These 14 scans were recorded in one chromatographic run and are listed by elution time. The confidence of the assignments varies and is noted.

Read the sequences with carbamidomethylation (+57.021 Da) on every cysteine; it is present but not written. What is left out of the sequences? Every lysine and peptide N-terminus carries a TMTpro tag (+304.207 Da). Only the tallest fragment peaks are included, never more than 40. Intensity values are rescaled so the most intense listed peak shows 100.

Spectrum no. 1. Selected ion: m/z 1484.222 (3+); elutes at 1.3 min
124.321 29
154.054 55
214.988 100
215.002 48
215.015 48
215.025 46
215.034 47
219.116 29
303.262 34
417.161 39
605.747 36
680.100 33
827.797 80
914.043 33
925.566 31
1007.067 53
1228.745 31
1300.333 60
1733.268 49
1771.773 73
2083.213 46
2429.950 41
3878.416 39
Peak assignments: -
ID: unidentified
Measured neutral mass: 4449.644 Da

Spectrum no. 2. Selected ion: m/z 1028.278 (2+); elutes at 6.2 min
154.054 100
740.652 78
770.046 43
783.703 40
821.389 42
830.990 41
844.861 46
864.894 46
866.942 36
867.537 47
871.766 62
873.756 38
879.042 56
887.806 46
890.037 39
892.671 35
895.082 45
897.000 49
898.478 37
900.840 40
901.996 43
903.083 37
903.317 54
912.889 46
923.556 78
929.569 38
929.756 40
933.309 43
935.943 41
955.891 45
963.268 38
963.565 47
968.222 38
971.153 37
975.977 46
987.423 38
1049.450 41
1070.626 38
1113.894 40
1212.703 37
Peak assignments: -
ID: unassigned
Measured neutral mass: 2054.541 Da

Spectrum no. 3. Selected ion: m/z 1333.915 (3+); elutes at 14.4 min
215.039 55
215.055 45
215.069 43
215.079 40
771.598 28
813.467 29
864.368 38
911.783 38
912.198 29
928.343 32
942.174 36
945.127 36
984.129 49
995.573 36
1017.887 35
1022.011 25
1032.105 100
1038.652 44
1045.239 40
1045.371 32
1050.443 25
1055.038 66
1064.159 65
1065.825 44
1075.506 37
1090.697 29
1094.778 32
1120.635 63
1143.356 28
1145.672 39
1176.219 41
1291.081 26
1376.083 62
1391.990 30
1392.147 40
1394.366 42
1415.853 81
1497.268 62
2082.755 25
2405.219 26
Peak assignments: -
ID: unknown
Measured neutral mass: 3998.723 Da

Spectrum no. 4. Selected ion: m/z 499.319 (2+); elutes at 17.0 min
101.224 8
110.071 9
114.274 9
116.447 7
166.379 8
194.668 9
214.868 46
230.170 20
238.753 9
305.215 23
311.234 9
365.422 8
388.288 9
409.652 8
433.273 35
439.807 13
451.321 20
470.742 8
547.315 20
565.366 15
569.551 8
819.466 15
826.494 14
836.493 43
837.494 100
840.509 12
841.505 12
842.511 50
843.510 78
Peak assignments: -
ID: unidentified
Measured neutral mass: 996.623 Da

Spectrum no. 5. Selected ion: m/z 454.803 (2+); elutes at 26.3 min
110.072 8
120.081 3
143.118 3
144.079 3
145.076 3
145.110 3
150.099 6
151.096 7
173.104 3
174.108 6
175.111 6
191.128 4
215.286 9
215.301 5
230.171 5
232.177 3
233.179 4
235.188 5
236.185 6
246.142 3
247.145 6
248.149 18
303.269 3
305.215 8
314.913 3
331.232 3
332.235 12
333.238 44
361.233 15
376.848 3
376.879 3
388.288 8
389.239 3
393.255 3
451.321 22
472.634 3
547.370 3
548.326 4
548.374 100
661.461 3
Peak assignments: -
ID: unknown
Measured neutral mass: 907.591 Da

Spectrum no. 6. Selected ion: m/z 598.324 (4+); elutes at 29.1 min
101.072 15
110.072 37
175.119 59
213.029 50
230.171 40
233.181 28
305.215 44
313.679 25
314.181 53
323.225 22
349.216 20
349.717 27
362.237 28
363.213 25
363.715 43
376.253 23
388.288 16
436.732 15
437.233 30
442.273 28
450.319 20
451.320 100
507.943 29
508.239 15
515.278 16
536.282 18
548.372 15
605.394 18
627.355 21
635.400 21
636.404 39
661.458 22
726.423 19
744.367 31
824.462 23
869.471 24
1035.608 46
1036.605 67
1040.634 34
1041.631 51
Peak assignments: -
ID: unassigned
Measured neutral mass: 2389.267 Da

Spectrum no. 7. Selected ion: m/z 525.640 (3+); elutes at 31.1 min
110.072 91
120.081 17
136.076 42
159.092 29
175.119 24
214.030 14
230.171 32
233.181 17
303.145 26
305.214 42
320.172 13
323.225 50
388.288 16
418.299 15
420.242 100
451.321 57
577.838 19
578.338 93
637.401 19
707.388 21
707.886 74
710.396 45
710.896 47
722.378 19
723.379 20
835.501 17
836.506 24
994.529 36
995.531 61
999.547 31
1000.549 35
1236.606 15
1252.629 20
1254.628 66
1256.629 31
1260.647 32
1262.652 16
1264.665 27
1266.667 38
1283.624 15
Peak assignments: -
ID: unknown
Measured neutral mass: 1573.898 Da

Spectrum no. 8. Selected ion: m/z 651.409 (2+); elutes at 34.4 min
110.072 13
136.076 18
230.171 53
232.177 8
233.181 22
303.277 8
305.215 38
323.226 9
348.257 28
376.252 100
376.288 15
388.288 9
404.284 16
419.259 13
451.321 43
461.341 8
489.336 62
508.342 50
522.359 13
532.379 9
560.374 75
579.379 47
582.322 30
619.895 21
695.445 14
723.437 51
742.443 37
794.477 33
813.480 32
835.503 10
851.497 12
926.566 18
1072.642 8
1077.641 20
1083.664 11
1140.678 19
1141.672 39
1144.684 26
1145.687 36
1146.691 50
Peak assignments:
mz,ion
451.32,y1 +K
508.34,y2 +G
742.44,y4 +FS
813.48,y5 +A
926.57,y6 +L
376.25,b1 +A
489.34,b2 +L
560.37,b3 +A
794.48,b5 +FS
851.50,b6 +G
348.26,a1
461.34,a2
532.38,a3
305.22,cleaved tag
ID: ALAFSGK
Estimated confidence: moderate, 65%
Measured neutral mass: 1300.803 Da

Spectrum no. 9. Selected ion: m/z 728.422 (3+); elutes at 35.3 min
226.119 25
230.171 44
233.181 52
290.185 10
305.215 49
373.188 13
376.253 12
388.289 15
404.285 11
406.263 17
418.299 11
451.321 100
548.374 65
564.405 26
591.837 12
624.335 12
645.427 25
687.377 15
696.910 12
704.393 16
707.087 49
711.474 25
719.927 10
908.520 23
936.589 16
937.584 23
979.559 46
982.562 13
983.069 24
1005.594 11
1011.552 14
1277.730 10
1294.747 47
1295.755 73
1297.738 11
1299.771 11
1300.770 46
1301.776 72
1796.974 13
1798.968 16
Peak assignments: -
ID: no peptide assigned
Measured neutral mass: 2182.244 Da

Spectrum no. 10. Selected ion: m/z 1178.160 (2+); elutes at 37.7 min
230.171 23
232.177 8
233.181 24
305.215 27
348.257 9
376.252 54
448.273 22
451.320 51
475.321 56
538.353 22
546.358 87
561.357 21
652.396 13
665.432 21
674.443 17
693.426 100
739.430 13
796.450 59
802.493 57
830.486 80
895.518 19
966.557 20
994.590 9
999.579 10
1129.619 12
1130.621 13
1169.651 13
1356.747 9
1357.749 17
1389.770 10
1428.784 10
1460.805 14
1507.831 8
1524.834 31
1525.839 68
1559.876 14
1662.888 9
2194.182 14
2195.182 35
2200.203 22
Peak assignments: -
ID: unassigned
Measured neutral mass: 2354.305 Da

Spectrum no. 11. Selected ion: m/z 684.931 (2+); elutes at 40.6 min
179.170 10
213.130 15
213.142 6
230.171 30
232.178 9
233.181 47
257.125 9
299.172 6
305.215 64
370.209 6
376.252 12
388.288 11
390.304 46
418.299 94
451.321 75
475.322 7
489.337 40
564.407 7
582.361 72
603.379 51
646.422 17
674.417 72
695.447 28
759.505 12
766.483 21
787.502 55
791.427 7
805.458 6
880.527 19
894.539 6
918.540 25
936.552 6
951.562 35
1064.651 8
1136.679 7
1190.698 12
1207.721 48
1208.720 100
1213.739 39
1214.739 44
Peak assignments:
mz,ion
451.32,y1 +K
582.36,y2 +M
695.45,y3 +I
766.48,y4 +A
880.53,y5 +N
951.56,y6 +A
418.30,b1 +I
489.34,b2 +A
603.38,b3 +N
674.42,b4 +A
787.50,b5 +I
918.54,b6 +M
390.30,a1
646.42,a4
759.51,a5
257.13,int(ANA)
299.17,int(NAI)
370.21,int(ANAI)
305.22,cleaved tag
ID: IANAIMK
Estimated confidence: very strong, 99%
Molecular formula: C49[13C]14H111N11[15N]4O15S
Monoisotopic mass: 1367.8456 Da
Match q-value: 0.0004
Species: Homo sapiens
Measured neutral mass: 1367.847 Da

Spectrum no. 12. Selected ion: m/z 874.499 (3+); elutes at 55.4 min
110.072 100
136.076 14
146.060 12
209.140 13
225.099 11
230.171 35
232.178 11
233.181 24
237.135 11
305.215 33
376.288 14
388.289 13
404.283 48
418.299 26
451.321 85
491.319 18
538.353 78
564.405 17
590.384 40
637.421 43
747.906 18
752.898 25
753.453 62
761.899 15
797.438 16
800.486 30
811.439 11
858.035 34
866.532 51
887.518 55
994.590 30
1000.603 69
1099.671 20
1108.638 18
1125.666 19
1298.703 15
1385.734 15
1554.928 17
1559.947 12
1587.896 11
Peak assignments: -
ID: no reliable match
Measured neutral mass: 2620.475 Da

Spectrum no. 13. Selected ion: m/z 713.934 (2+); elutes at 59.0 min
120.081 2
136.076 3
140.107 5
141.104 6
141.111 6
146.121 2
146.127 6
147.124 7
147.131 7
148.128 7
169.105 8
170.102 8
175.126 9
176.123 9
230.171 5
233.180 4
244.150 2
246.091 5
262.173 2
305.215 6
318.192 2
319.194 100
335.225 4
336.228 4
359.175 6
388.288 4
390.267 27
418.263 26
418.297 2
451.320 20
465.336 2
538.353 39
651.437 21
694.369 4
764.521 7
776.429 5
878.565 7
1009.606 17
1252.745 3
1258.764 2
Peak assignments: -
ID: not identified
Measured neutral mass: 1425.853 Da

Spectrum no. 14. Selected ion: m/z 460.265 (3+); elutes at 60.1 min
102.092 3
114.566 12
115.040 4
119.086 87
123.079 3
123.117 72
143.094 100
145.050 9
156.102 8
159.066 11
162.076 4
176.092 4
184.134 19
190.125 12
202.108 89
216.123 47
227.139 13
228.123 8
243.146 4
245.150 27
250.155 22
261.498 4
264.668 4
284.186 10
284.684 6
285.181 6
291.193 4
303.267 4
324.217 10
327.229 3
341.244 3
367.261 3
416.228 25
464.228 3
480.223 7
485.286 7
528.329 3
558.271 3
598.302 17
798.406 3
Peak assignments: -
ID: no confident match
Measured neutral mass: 1377.773 Da

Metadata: In terms of species, the sample is from Homo sapiens. Sample details: material: cells; health: childhood B cell precursor acute lymphoblastic leukemia; extract: soluble protein after heat treatment; fraction: 56. Enzyme: trypsin. The fragmentation method was HCD, and the measurements were made on Q Exactive HF.